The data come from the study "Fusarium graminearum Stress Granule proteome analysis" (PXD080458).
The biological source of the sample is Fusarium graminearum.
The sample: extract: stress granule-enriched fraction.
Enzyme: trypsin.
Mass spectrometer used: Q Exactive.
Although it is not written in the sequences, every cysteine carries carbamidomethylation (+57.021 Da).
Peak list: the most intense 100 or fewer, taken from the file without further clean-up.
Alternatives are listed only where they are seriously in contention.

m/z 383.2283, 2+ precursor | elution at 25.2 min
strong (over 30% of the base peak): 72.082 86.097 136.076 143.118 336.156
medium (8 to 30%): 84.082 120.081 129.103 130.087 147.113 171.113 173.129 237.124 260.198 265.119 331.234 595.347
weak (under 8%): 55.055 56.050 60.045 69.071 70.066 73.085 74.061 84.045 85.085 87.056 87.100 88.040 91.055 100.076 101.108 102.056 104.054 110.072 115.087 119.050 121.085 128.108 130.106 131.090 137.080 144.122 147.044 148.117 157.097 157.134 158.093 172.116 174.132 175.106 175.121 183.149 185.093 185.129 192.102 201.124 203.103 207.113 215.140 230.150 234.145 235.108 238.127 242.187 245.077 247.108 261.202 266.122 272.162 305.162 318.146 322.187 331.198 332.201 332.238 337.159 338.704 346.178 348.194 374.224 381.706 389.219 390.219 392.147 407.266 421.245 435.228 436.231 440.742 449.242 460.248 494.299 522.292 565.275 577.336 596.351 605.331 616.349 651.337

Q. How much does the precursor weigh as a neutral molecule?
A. 764.442 Da, i.e. (m/z − 1.00728) × 2.

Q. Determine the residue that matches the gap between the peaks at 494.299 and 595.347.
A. The interval measures 101.048 and matches threonine (T), residue mass 101.048.

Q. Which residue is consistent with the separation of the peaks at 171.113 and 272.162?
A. Between the peaks lies a gap of 101.049, matching threonine (T), for which the residue mass is 101.048.

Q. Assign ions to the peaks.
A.
imm(V): 72.082
imm(V) isotope: 73.085
imm(T): 74.061
imm(K-NH3): 84.082
imm(K-NH3) isotope: 85.085
imm(L/I): 86.097
imm(L/I) isotope: 87.100
imm(K): 101.108
y1-H2O: 129.103
y1-NH3: 130.087
y1-H2O isotope: 130.106
y1-NH3 isotope: 131.090
imm(Y): 136.076
imm(Y) isotope: 137.080
a2: 143.118
a2 isotope: 144.122
y1: 147.113
y1 isotope: 148.117
AL-CO internal: 157.134
b2: 171.113
b2 isotope: 172.116
VT-CO internal: 173.129
VT-CO internal isotope: 174.132
AL internal: 185.129
VT internal: 201.124
YA-CO internal: 207.113
YA internal: 235.108
TY-CO internal: 237.124
TY-CO internal isotope: 238.127
y2-H2O: 242.187
TY-H2O internal: 247.108
y2: 260.198
y2 isotope: 261.202
TY internal: 265.119
TY internal isotope: 266.122
b3: 272.162
TYA-H2O internal: 318.146
y3: 331.234
y3 isotope: 332.238
TYA internal: 336.156
TYA internal isotope: 337.159
y6-H2O++: 338.704
YAL internal: 348.194
parent-H2O++: 374.224
b4: 435.228
TYAL internal: 449.242
y4: 494.299
y5-H2O: 577.336
y5: 595.347
y5 isotope: 596.351

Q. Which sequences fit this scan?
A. AVTYALK
How sure: 99%
Also possible: none

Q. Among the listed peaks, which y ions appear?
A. y1, y2, y3, y4 and y5.